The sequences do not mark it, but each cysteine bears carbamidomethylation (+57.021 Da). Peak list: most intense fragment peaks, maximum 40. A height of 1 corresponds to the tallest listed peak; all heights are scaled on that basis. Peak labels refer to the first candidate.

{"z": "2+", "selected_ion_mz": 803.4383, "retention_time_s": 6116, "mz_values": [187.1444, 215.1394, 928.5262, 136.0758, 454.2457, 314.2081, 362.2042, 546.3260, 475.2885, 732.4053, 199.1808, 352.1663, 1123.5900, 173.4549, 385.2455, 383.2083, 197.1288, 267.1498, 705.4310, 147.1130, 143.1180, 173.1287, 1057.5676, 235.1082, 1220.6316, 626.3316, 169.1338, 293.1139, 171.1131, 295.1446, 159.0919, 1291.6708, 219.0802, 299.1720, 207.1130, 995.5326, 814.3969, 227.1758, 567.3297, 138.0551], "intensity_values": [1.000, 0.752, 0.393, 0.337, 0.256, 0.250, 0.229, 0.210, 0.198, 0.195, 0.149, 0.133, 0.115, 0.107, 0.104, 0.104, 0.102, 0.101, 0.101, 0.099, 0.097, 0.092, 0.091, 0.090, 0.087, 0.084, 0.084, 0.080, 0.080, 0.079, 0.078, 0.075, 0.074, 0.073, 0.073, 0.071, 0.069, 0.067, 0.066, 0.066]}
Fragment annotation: 147.1130 y(1) +K; 362.2042 y(4) +GTG; 475.2885 y(5) +I; 546.3260 y(6) +A; 732.4053 y(7) +W; 928.5262 y(9) +PV; 1057.5676 y(10) +E; 1220.6316 y(11) +Y; 1291.6708 y(12) +A; 215.1394 b(2) +TI; 314.2081 b(3) +V; 385.2455 b(4) +A; 197.1288 b(2)-H2O; 187.1444 a(2); 143.1180 int. VA-CO; 171.1131 int. VA; 207.1130 int. AY-CO; 235.1082 int. AY; 293.1139 int. YE; 383.2083 int. PVW; 454.2457 int. PVWA; 567.3297 int. PVWAI; 136.0758 immonium Y; 159.0919 immonium W
Potential peptides:
  TIVAYEPVWAIGTGK as its M+1 isotope	90%
Mods: none
Elemental formula: C76H117N17O21
Theoretical neutral mass: 1603.8610 Da
Cleavages seen: 10 of 14
Residues whose order the peaks leave open: T1-I2, P7-V8, G12-G14

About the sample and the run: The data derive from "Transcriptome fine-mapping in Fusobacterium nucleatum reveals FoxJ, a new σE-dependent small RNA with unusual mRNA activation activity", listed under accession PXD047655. The material is from Fusobacterium nucleatum subsp. nucleatum ATCC 23726. Experimental condition: strain: ATCC 23726; material: cells; genome: NZ_CP028109.1. Digestion of the proteins employed trypsin. MS instrument: Orbitrap Fusion | fragmentation: HCD.